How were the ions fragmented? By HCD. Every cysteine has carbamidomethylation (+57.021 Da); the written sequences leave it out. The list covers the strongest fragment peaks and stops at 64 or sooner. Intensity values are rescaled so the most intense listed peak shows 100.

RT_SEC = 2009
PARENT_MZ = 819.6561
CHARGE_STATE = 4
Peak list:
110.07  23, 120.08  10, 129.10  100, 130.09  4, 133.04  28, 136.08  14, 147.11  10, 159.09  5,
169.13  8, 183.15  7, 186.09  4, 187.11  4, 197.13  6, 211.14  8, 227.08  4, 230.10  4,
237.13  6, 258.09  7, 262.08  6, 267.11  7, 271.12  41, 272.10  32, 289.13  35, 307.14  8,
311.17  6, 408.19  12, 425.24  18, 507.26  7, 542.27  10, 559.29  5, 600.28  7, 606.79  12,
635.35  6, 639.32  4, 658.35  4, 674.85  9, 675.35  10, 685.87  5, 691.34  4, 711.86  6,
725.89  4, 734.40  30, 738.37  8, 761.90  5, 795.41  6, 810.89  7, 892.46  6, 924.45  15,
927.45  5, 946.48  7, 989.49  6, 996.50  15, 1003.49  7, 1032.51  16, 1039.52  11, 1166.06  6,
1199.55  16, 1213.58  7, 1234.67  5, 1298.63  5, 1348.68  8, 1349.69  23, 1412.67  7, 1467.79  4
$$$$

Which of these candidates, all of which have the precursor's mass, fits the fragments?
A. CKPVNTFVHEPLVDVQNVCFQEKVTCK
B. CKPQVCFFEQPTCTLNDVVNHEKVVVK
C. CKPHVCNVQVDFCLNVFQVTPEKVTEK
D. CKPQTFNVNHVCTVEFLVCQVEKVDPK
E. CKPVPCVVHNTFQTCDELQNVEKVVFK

A, that is, CKPVNTFVHEPLVDVQNVCFQEKVTCK. Ion matches (b and y): 19 for A, 3 for B, 4 for C, 3 for D and 4 for E.

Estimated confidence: 0.99
Fragment ions:
* 110.07 = Imm-H
* 120.08 = Imm-F
* 129.10 = y1-18
* 130.09 = y1-17
* 133.04 = a1
* 147.11 = y1
* 169.13 = int PV-28
* 183.15 = int PL-28
* 197.13 = int PV
* 211.14 = int PL
* 237.13 = int VH
* 262.08 = int TC
* 267.11 = int HE
* 271.12 = b2-18
* 272.10 = b2-17
* 289.13 = b2
* 307.14 = y2
* 311.17 = int PVN
* 408.19 = y3
* 425.24 = int PLVD
* 507.26 = y4
* 542.27 = b9^2+
* 559.29 = int PVNTF
* 600.28 = y9^2+
* 606.79 = b10^2+
* 635.35 = y5
* 658.35 = int PVNTFV
* 711.86 = b12^2+
* 892.46 = y7
* 946.48 = b8
* 989.49 = b17^2+
* 996.50 = y25^3+
* 1032.51 = y17^2+
* 1039.52 = y8
* 1199.55 = y9
* 1298.63 = y10
* 1412.67 = y11